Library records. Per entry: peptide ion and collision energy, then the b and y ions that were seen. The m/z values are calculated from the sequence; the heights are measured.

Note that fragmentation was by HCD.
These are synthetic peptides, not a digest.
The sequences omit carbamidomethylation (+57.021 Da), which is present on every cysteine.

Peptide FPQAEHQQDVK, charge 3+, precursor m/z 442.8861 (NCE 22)
147.113  8.0 [y1]
245.128  8.0 [b2]
246.181  68.0 [y2]
355.666  3.0 [b6^2+]
361.208  2.0 [y3]
373.187  2.0 [b3]
377.696  2.0 [y6^2+]
419.696  4.0 [b7^2+]
442.217  3.0 [y7^2+]
477.736  8.0 [y8^2+]
483.725  2.0 [b8^2+]
489.267  2.0 [y4]
541.239  98.0 [b9^2+]
573.267  3.0 [b5]
590.291  100.0 [y10^2+]
617.325  4.0 [y5]
710.326  3.0 [b6]
754.384  2.0 [y6]
954.464  3.0 [y8]

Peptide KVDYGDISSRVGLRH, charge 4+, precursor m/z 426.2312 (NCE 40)
156.077  41.0 [y1]
228.171  6.0 [b2]
304.510  1.0 [y8^3+]
312.178  2.0 [y2]
343.198  28.0 [b3]
369.230  1.0 [y6^2+]
412.746  16.0 [y7^2+]
425.262  2.0 [y3]
456.262  100.0 [y8^2+]
482.283  11.0 [y4]
506.261  9.0 [b4]
512.804  21.0 [y9^2+]
563.282  6.0 [b5]
570.318  6.0 [y10^2+]
581.352  9.0 [y5]
598.828  5.0 [y11^2+]
678.309  21.0 [b6]

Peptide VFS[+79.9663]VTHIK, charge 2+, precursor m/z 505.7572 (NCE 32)
147.113  54.0 [y1]
247.144  51.0 [b2]
260.197  33.0 [y2]
397.256  40.0 [y3]
414.142  10.0 [b3]
456.223  20.0 [y7^2+]
498.303  68.0 [y4]
597.372  41.0 [y5]
764.370  100.0 [y6]
911.439  17.0 [y7]

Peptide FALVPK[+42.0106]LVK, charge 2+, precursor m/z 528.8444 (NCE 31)
147.113  2.0 [y1]
219.113  45.0 [b2]
313.715  8.0 [y5^2+]
332.197  29.0 [b3]
359.265  4.0 [y3]
363.250  1.0 [y6^2+]
431.265  2.0 [b4]
529.371  2.0 [y4]
626.424  100.0 [y5]
725.492  26.0 [y6]
838.576  39.0 [y7]
909.613  12.0 [y8]

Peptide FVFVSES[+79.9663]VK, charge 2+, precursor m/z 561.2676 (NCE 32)
147.113  30.0 [y1]
246.181  15.0 [y2]
247.144  100.0 [b2]
394.213  20.0 [b3]
413.180  8.0 [y3]
629.254  47.0 [y5]
728.323  26.0 [y6]
875.391  94.0 [y7]
974.459  10.0 [y8]

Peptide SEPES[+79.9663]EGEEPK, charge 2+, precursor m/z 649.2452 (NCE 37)
147.113  14.0 [y1]
217.082  22.0 [b2]
244.166  100.0 [y2]
373.208  8.0 [y3]
541.208  50.0 [y9^2+]
559.272  23.0 [y5]
688.315  13.0 [y6]
855.313  14.0 [y7]
1081.409  8.0 [y9]

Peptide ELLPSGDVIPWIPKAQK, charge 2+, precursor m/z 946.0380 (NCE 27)
147.113  1.0 [y1]
243.134  28.0 [b2]
275.171  2.0 [y2]
346.208  4.0 [y3]
356.218  6.0 [b3]
474.303  1.0 [y4]
484.290  1.0 [y8^2+]
571.356  60.0 [y5]
676.390  1.0 [y12^2+]
684.440  7.0 [y6]
712.351  2.0 [b7]
768.433  100.0 [y14^2+]
811.420  14.0 [b8]
824.975  21.0 [y15^2+]
870.520  2.0 [y7]
924.504  13.0 [b9]
967.572  94.0 [y8]
1080.656  14.0 [y9]
1179.725  6.0 [y10]
1207.636  2.0 [b11]
1294.752  3.0 [y11]
1320.720  5.0 [b12]
1351.773  4.0 [y12]
1438.805  4.0 [y13]
1535.858  29.0 [y14]

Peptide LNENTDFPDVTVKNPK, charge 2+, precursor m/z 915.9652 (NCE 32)
147.113  8.0 [y1]
228.134  42.0 [b2]
244.166  45.0 [y2]
357.177  19.0 [b3]
358.208  28.0 [y3]
471.220  7.0 [b4]
486.303  26.0 [y4]
499.287  8.0 [y9^2+]
572.267  4.0 [b5]
572.822  8.0 [y10^2+]
585.372  11.0 [y5]
630.335  1.0 [y11^2+]
680.859  3.0 [y12^2+]
686.420  24.0 [y6]
687.294  10.0 [b6]
737.880  5.0 [y13^2+]
785.488  15.0 [y7]
794.386  3.0 [b14^2+]
802.402  6.0 [y14^2+]
834.363  6.0 [b7]
842.912  2.0 [b15^2+]
859.423  8.0 [y15^2+]
900.515  8.0 [y8]
997.568  100.0 [y9]
1144.636  32.0 [y10]
1259.663  23.0 [y11]
1360.711  13.0 [y12]
1474.754  8.0 [y13]
1587.765  5.0 [b14]
1603.796  3.0 [y14]

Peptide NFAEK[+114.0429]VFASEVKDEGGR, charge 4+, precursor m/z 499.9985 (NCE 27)
175.119  3.0 [y1]
262.119  17.0 [b2]
289.162  4.0 [y3]
297.151  2.0 [y8^3+]
326.161  2.0 [y9^3+]
331.167  3.0 [y6^2+]
333.156  7.0 [b3]
380.701  13.0 [y7^2+]
398.863  6.0 [y11^3+]
418.204  9.0 [y4]
445.222  6.0 [y8^2+]
488.738  65.0 [y9^2+]
512.599  7.0 [y13^3+]
524.257  69.0 [y10^2+]
533.231  15.0 [y5]
555.613  2.0 [y14^3+]
579.292  41.0 [y15^3+]
589.285  5.0 [b15^3+]
597.791  100.0 [y11^2+]
628.315  14.0 [y16^3+]
647.325  29.0 [y12^2+]
661.326  16.0 [y6]
704.336  5.0 [b5]
760.395  8.0 [y7]
768.394  11.0 [y13^2+]
803.405  7.0 [b6]
868.434  3.0 [y15^2+]
976.469  5.0 [y9]

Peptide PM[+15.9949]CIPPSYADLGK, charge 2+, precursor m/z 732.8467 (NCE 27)
147.113  3.1 [y1]
204.134  6.2 [y2]
245.095  18.5 [b2]
317.218  6.2 [y3]
405.126  21.5 [b3]
432.245  3.1 [y4]
503.282  3.1 [y5]
518.210  40.0 [b4]
850.430  6.2 [y8]
947.483  100.0 [y9]
1060.567  6.2 [y10]
1148.475  3.1 [b10]
1220.598  9.2 [y11]

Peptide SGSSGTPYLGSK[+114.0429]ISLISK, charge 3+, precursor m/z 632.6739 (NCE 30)
145.061  30.0 [b2]
147.113  7.0 [y1]
232.093  15.0 [b3]
234.145  23.0 [y2]
319.125  1.0 [b4]
347.229  9.0 [y3]
451.787  4.0 [y7^2+]
460.313  5.0 [y4]
477.194  2.0 [b6]
495.303  7.0 [y8^2+]
523.814  9.0 [y9^2+]
547.345  20.0 [y5]
580.356  10.0 [y10^2+]
660.429  19.0 [y6]
661.888  6.0 [y11^2+]
710.414  100.0 [y12^2+]
737.310  2.0 [b8]
760.938  13.0 [y13^2+]
775.396  1.0 [b15^2+]
789.448  10.0 [y14^2+]
832.965  11.0 [y15^2+]
876.481  6.0 [y16^2+]
902.567  5.0 [y7]
904.991  2.0 [y17^2+]
989.599  8.0 [y8]
1046.620  40.0 [y9]
1159.704  14.0 [y10]
1322.768  3.0 [y11]
1419.821  6.0 [y12]